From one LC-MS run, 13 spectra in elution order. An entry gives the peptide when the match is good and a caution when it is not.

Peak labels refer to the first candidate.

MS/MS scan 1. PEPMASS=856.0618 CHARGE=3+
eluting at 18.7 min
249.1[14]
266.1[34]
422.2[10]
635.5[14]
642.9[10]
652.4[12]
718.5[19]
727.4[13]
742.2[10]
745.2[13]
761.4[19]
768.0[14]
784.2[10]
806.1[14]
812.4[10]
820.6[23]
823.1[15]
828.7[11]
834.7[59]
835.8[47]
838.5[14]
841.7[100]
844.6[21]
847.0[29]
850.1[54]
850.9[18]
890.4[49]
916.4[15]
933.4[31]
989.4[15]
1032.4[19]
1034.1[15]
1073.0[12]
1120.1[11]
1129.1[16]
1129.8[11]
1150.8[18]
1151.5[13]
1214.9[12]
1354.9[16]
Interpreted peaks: none
Best hit: not identified
Neutral mass: 2565.164 Da

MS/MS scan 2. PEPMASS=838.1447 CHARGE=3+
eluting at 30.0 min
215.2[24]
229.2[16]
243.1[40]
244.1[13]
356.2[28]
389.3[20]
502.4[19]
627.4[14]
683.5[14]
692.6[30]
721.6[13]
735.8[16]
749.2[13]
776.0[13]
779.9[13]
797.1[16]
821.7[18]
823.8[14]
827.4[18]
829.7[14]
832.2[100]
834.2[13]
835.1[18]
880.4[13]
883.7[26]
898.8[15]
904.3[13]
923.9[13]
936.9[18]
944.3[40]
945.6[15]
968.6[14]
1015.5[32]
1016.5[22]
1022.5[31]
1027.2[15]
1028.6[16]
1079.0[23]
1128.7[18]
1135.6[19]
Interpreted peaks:
- y3, 389.3
- y4, 502.4
- y8, 944.3
- y9, 1015.5
- y10, 1128.7
- y19(2+), 1022.5
- y20(2+), 1079.0
- y21(2+), 1135.6
- b2, 243.1
- b3, 356.2
- b13(2+), 692.6
- b14(2+), 749.2
- b17(2+), 898.8
- b13-H2O(2+), 683.5
- a2, 215.2
- y9 13C, 1016.5
Best hit: ELIIGDRQTGKTAIAIDTIINQK with an M+1 precursor, probability 90%
Share of listed intensity explained: 46%
Bonds covered: 9 of 22
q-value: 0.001
Protein's organism: Caenorhabditis elegans
Neutral mass: 2511.412 Da (M+1 peak)

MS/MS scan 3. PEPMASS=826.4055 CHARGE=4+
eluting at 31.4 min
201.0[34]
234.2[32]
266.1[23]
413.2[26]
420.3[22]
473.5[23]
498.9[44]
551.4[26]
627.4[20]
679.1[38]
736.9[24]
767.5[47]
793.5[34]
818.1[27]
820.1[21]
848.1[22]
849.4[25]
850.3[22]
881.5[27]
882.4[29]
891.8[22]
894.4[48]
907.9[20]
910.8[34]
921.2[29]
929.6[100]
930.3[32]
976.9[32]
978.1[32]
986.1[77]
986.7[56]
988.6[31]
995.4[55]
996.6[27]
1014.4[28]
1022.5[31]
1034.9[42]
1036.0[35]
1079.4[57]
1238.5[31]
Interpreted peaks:
- y2, 234.2
- y4, 420.3
- y5, 551.4
- y6, 679.1
- y7, 793.5
- y8, 894.4
- y9, 995.4
- y16(2+), 849.4
- y17(2+), 929.6
- y18(2+), 986.1
- y20(2+), 1079.4
- y23(2+), 1238.5
- b2, 201.0
- y9 13C, 996.6
Best hit: SLPSVETLGC[+57.0215]TSVIC[+57.0215]SDKTGTLTTNQMSVSK with an M+1 precursor, probability 99%
Share of listed intensity explained: 44%
Bonds covered: 13 of 30
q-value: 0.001
Protein's organism: Caenorhabditis elegans
Neutral mass: 3301.593 Da (M+1 peak)

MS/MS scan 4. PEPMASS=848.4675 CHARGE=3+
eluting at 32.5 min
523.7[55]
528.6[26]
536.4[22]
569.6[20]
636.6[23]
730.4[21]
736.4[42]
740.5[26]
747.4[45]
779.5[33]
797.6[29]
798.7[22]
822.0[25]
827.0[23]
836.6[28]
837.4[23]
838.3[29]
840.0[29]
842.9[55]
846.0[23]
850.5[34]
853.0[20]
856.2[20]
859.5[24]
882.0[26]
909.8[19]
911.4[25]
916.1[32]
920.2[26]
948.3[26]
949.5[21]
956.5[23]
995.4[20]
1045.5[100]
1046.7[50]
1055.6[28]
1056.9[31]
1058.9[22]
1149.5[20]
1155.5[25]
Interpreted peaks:
- y5, 536.4
- y7, 736.4
- y10, 1045.5
- b9, 1055.6
- b9(2+), 528.6
- b13-H2O(2+), 740.5
- y10 13C, 1046.7
Best hit: KKVTLEDQIVQTNPVLEAFGNAK with an M+1 precursor, probability 55%
Neutral mass: 2542.381 Da (M+1 peak)

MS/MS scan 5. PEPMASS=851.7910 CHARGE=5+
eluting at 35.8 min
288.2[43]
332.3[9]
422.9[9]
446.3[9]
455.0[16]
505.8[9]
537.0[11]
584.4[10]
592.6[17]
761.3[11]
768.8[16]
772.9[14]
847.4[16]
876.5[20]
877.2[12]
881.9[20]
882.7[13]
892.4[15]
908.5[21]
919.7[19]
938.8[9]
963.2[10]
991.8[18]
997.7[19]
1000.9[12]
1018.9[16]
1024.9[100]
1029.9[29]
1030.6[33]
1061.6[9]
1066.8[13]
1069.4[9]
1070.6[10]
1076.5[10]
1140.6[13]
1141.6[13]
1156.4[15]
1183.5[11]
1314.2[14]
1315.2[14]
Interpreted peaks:
- y2, 288.2
- y7, 919.7
- y16(2+), 991.8
- y18(2+), 1076.5
- y23(2+), 1314.2
- y27(3+), 1024.9
- b6, 761.3
- b7(2+), 455.0
- b9, 1183.5
- b9(2+), 592.6
- b22(3+), 847.4
- b3-H2O, 446.3
Best hit: FRC[+57.0215]PEAM[+15.9949]FQPSFLGMESAGIHETSYNSIMKC[+57.0215]DIDIR with an M+1 precursor, probability 50% or FRC[+57.0215]PEAMFQPSFLGM[+15.9949]ESAGIHETSYNSIMKC[+57.0215]DIDIR with an M+1 precursor, probability 15% or FRC[+57.0215]PEAMFQP[+15.9949]SFLGMESAGIHETSYNSIMKC[+57.0215]DIDIR with an M+1 precursor, probability 15% or FRC[+57.0215]P[+15.9949]EAMFQPSFLGMESAGIHETSYNSIMKC[+57.0215]DIDIR with an M+1 precursor, probability 5%
These differ only in where the modification sits.
Protein's organism: Caenorhabditis elegans
Neutral mass: 4253.919 Da (M+1 peak)

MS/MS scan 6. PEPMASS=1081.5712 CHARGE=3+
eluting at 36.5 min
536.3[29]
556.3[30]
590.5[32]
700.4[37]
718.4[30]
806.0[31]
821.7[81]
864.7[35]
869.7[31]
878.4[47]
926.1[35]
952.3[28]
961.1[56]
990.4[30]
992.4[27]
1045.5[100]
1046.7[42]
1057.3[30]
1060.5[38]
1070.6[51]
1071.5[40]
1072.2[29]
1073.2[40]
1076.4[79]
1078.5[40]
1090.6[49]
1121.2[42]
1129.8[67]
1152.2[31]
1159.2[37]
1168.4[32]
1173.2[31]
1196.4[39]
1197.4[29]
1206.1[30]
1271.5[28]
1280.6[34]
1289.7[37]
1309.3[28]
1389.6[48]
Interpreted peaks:
- y5, 536.3
- y10, 1045.5
- b15(2+), 821.7
- b16(2+), 878.4
- b26(3+), 952.3
- b24-H2O(2+), 1309.3
Best hit: AALKEGEKEVTLEDQIVQTNPVLEAFGNAK with an M+1 precursor, probability 85%
Share of listed intensity explained: 19%
Bonds covered: 5 of 29
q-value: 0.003
Protein's organism: Caenorhabditis elegans
Neutral mass: 3241.692 Da (M+1 peak)

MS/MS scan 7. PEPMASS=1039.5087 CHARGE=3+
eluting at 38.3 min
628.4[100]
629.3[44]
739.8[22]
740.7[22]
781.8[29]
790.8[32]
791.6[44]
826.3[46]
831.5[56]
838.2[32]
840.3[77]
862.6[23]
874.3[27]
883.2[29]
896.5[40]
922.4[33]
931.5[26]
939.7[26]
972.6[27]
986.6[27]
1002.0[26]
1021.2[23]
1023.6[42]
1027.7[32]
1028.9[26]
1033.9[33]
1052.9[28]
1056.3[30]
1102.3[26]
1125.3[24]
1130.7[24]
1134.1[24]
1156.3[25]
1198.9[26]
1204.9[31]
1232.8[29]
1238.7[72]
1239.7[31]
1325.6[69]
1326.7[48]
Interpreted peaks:
- y6, 628.4
- y7, 791.6
- y8, 922.4
- y9, 1023.6
- y12, 1238.7
- y13, 1325.6
- b13(2+), 790.8
- b14(2+), 840.3
- b15(2+), 896.5
- precursor-H2O(3+), 1033.9
- y6 13C, 629.3
- y12 13C, 1239.7
- y13 13C, 1326.7
Best hit: C[+57.0215]DIDIRKDLYAN[+0.9840]TVLSGGTTMYPGIADR, probability 30% or C[+57.0215]DIDIR[+0.9840]KDLYANTVLSGGTTMYPGIADR, probability 5%
These differ only in where the modification sits.
Neutral mass: 3115.504 Da

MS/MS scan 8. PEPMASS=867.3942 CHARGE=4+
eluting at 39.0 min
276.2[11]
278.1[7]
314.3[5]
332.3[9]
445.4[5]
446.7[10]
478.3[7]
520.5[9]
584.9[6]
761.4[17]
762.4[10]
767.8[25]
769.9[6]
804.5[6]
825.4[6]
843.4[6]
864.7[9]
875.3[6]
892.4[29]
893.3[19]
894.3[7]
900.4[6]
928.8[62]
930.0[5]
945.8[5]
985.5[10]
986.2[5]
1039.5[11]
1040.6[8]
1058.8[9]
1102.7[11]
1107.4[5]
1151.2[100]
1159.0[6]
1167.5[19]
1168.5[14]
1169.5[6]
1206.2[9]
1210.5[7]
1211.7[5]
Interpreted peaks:
- y2, 278.1
- y4, 478.3
- y7, 843.4
- y10, 1210.5
- y14(2+), 769.9
- y17(2+), 928.8
- y19(2+), 1058.8
- y21(3+), 767.8
- b6, 761.4
- b7, 892.4
- b7(2+), 446.7
- b8, 1039.5
- b8(2+), 520.5
- b9, 1167.5
- b7-NH3, 875.3
- a2, 276.2
- b6 13C, 762.4
- b7 13C, 893.3
- b8 13C, 1040.6
- b9 13C, 1168.5
- y10 13C, 1211.7
Best hit: FRC[+57.0215]PEAMFQPSFLGMESAGIHETSYN[+0.9840]SIMK, probability 85%
Precursor mass error: -0.7 ppm
Share of listed intensity explained: 57%
Bonds covered: 11 of 29
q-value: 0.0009
Protein's organism: Caenorhabditis elegans
Neutral mass: 3465.548 Da

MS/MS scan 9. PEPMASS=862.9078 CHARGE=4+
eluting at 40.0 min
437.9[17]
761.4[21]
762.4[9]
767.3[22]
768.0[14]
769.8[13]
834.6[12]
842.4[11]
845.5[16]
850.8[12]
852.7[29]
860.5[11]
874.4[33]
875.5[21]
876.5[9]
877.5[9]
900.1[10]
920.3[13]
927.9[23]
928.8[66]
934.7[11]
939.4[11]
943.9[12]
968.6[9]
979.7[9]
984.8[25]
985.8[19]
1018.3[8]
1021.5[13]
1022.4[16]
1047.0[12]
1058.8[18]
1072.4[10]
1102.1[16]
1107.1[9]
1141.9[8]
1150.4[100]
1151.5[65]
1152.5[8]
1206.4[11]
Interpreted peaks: none
Best hit: no reliable match
Neutral mass: 3447.602 Da

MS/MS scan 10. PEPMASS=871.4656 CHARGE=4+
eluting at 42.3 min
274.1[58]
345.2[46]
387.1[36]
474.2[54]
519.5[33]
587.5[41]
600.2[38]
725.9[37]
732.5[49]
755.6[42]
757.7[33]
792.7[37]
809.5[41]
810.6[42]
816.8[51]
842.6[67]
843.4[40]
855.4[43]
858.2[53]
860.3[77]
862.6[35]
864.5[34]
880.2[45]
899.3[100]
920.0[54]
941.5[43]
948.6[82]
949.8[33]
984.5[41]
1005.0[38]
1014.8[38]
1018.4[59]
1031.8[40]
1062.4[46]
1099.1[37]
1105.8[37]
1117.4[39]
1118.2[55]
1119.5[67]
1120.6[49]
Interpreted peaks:
- y3, 345.2
- y4, 474.2
- y9, 1018.4
- y10, 1119.5
- b2, 274.1
- b3, 387.1
- b7, 855.4
- b16(2+), 842.6
- b18(2+), 948.6
- b19(2+), 1005.0
- b20(2+), 1062.4
- y10 13C, 1120.6
Best hit: C[+57.0215]IIPNEKKASGVIDSALVLNQLTC[+57.0215]N[+0.9840]GVLEGIR, probability 85%
Precursor mass error: +1.7 ppm
Share of listed intensity explained: 34%
Bonds covered: 11 of 31
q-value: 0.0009
Protein's organism: Caenorhabditis elegans
Neutral mass: 3481.833 Da

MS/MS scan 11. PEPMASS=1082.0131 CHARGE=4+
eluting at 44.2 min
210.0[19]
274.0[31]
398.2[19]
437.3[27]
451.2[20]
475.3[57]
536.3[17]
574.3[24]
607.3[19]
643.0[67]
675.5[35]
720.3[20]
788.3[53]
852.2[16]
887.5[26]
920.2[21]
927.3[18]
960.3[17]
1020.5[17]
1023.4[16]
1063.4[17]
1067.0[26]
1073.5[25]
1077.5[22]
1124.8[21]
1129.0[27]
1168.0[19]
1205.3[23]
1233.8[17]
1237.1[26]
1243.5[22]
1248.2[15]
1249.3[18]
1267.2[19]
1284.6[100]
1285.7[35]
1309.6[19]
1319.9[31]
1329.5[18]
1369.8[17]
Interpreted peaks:
- y4, 475.3
- y5, 574.3
- y6, 675.5
- y7, 788.3
- y8, 887.5
- y12, 1284.6
- y12(2+), 643.0
- y23(2+), 1248.2
- y26(2+), 1369.8
- b2, 274.0
- b3, 437.3
- b4, 536.3
- b5, 607.3
- b6, 720.3
- precursor-H2O(4+), 1077.5
- y12 13C, 1285.7
Best hit: LC[+57.0215]YVALDFEQEM[+15.9949]ATAASSSSLEKSYELPDGQVITVGNER with an M+1 precursor, probability 90%
Share of listed intensity explained: 53%
Bonds covered: 13 of 38
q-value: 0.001
Neutral mass: 4324.023 Da (M+1 peak)

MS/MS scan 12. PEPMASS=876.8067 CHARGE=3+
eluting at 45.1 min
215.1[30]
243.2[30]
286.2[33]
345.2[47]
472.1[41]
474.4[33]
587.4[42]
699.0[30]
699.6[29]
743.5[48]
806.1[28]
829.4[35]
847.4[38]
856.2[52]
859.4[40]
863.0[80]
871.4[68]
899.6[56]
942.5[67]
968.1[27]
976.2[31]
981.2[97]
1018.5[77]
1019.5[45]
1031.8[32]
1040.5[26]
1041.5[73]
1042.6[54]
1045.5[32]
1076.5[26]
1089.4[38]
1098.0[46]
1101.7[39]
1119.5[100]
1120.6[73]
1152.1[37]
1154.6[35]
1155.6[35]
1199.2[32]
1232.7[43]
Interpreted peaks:
- y3, 345.2
- y4, 474.4
- y5, 587.4
- y7, 743.5
- y9, 1018.5
- y10, 1119.5
- y11, 1232.7
- b9, 829.4
- b10, 942.5
- b11, 1041.5
- b14(2+), 699.0
- b16(2+), 806.1
- y9 13C, 1019.5
- b11 13C, 1042.6
- y10 13C, 1120.6
Best hit: KASGVIDSALVLNQLTC[+57.0215]N[+0.9840]GVLEGIR, probability 90%
Precursor mass error: +1.1 ppm
Share of listed intensity explained: 44%
Bonds covered: 10 of 24
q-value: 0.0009
Protein's organism: Caenorhabditis elegans
Neutral mass: 2627.398 Da

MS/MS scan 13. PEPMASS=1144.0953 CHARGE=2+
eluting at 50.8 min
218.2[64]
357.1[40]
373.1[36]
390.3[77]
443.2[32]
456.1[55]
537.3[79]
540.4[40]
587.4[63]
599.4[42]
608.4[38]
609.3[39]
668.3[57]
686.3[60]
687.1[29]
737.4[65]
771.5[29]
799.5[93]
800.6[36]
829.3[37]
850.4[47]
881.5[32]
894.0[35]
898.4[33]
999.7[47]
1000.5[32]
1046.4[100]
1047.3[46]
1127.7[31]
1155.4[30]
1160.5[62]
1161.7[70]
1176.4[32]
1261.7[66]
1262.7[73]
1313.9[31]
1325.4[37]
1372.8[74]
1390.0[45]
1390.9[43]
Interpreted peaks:
- y2, 218.2
- y4, 390.3
- y5, 537.3
- y6, 608.4
- y7, 737.4
- y8, 850.4
- y11, 1160.5
- y12, 1261.7
- b4, 443.2
- b6, 686.3
- b7, 799.5
- b8, 898.4
- b10, 1127.7
- b5-H2O, 540.4
- b8-NH3, 881.5
- a7, 771.5
- b6 13C, 687.1
- b7 13C, 800.6
Best hit: VTLEDQIVQTNPVLEAFGN[+0.9840]AK, probability 98%
Precursor mass error: +0.7 ppm
Share of listed intensity explained: 46%
Bonds covered: 12 of 20
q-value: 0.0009
Neutral mass: 2286.176 Da

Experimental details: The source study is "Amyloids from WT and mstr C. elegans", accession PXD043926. The sample was taken from Caenorhabditis elegans. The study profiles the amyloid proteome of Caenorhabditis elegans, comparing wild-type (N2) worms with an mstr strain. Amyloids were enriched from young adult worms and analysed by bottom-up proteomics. Sample details: strain: N2; genotype: wild type; material: whole worms; time: young adult; extract: amyloid enrichment (water-recovered, NaCl-precipitated insoluble fraction). The protease used was trypsin. Fragment spectra were generated by HCD and measured on Orbitrap Fusion Lumos. The fragment scans are low resolution (about ±0.5 m/z).